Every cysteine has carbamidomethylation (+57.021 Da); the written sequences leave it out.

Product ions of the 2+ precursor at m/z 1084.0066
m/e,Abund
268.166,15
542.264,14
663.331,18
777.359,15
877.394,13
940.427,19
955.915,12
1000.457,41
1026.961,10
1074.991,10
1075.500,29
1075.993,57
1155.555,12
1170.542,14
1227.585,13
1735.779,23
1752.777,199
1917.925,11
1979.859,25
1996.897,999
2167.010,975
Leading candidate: AVPFPNNEQMVYDTGEDLK
ID confidence: 90%
Calculated monoisotopic mass: 2165.9939 Da; Mass error: +2.2 ppm; Matched intensity: 94%; Bonds covered: 6 of 18; Precursor neutral mass: 2165.999 Da; Order taken from the database: A1-V2, P5-Q9, M10-V11, D13-K19
Peak labels: y7+ = 777.359, y8+ = 940.427, y10+ = 1170.542, y15+ = 1752.777, y17+ = 1996.897, b3+ = 268.166, b11+ = 1227.585, y17-NH3+ = 1979.859, prec-H2O++ = 1074.991, prec-NH3++ = 1075.500, prec+ = 2167.010, prec-NH3++ M+1 = 1075.993

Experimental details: The sample analysed here came from Flavobacterium johnsoniae. Peptides were generated by digestion with trypsin. MS used: timsTOF Pro.